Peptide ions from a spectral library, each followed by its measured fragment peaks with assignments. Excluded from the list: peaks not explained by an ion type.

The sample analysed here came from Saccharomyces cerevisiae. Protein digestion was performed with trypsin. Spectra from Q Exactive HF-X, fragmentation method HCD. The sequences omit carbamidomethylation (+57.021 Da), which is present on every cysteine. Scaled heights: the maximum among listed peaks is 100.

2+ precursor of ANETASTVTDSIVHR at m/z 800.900
175.120   22 [y1+] / 186.087   40 [b2+] / 298.103   19 [b3-NH3+] / 315.129   37 [b3+] / 398.166   25 [b4-H2O+] / 611.360   41 [y5+] / 827.433   51 [y7+] / 926.501   40 [y8+] / 1027.558   53 [y9+] / 1114.582   100 [y10+] /
1185.626   47 [y11+] / 1286.667   30 [y12+]
ID confidence: secure

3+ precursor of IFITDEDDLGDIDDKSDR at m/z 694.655
175.119   17 [y1+] / 217.082   18 [internal TD] / 233.165   100 [a2+] / 261.160   67 [b2+] / 377.178   13 [y3+] / 475.129   11 [internal DEDD] / 505.272   17 [y4+] / 567.264   12 [y10++] / 620.301   12 [y5+] / 735.326   14 [y6+] /
746.824   16 [y13++] / 804.329   16 [y14++] / 848.404   17 [y7+] / 854.865   65 [y15++] / 911.398   27 [y16++] / 1020.460   60 [y9+] / 1133.538   11 [y10+]
ID confidence: secure